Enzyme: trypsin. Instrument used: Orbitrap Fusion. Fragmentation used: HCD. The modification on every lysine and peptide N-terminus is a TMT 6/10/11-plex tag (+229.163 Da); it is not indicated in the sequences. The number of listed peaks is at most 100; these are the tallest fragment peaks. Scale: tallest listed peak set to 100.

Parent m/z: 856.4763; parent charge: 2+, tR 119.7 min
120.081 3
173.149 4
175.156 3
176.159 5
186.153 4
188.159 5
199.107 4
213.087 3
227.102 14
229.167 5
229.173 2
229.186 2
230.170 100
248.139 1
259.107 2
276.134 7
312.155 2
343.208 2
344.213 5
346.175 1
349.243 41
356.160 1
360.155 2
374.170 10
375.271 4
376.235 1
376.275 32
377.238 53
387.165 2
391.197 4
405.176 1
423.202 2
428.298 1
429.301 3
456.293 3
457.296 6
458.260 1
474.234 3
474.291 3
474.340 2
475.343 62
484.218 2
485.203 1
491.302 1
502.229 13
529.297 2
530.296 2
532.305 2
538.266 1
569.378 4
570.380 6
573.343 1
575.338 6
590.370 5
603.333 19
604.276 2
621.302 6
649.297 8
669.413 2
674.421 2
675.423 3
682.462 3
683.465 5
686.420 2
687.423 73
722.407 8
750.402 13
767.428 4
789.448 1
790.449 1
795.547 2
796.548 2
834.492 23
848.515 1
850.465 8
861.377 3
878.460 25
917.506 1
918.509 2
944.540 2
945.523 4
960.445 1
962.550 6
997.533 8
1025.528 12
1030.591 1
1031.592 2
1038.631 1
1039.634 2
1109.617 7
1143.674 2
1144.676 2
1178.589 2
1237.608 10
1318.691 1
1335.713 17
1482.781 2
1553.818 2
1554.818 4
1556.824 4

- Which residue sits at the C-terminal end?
  K (lysine).

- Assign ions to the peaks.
  - whole tag, 230.17
- y4, 687.42
- y2, 475.34
- b1, 377.24
- a1, 349.24
- y1, 376.28
- b5, 878.46
- y5, 834.49
- b3, 603.33
- y9, 1335.71
- PE internal, 227.10
- b4, 750.40
- PEFQ internal, 502.23
- b6, 1025.53
- PEF internal, 374.17
- b8, 1237.61
- a5, 850.47
- a6, 997.53
- PEFQF internal, 649.30
- a4, 722.41
- y7, 1109.62
- FQ internal, 276.13
- a3, 575.34
- y6, 962.55
- y3, 590.37
- y6-NH3, 945.52
- PE-CO internal, 199.11
- F immonium, 120.08
- b2, 474.29
- PD internal, 213.09
- y4-H2O, 669.41
- FQF internal, 423.20
- FPD internal, 360.16
- EFQ-H2O internal, 387.17
- PDV internal, 312.16
- y6-H2O, 944.54
- y3-NH3, 573.34
- PEF-H2O internal, 356.16
- FQ-CO internal, 248.14
- EFQ internal, 405.18

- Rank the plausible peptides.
  * FPEFQFPDVK (confidence 99%)

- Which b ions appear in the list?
  b1, b2, b3, b4, b5, b6 and b8.

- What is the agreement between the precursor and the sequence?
  Using the theoretical m/z of 856.4766, one obtains an error of -0.4 ppm.

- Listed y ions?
  y1, y2, y3, y4, y5, y6, y7 and y9.

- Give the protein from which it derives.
  ATP synthase-coupling factor 6, mitochondrial (ATPsynCF6, Q24407), residues 88 to 97.